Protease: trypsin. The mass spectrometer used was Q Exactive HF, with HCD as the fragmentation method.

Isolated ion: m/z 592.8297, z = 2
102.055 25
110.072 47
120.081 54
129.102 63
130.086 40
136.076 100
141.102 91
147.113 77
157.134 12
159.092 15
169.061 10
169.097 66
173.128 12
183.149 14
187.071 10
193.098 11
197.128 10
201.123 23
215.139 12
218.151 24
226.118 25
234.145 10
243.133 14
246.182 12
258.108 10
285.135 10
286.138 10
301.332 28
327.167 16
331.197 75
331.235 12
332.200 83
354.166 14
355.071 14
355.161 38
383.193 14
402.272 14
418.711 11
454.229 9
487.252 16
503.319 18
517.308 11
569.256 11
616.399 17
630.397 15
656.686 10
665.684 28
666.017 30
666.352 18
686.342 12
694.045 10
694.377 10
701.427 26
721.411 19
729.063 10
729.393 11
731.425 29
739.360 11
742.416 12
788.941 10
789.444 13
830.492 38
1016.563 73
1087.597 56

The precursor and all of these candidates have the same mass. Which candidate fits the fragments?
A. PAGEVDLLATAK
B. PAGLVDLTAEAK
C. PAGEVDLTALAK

The answer is C.

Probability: 99%
Fragment annotation: 102.055: imm. E; 129.102: y1-H2O; 130.086: y1-NH3; 141.102: a2; 147.113: y1; 169.061: internal GE-H2O; 169.097: b2; 187.071: internal GE; 197.128: internal LT-H2O; 201.123: y2-NH3; 215.139: internal LT; 218.151: y2; 226.118: b3; 258.108: internal AGE; 286.138: internal GEV; 327.167: a4; 331.235: y3; 355.161: b4; 402.272: y4; 454.229: b5; 503.319: y5; 569.256: b6; 616.399: y6; 731.425: y7; 830.492: y8; 1016.563: y10; 1087.597: y11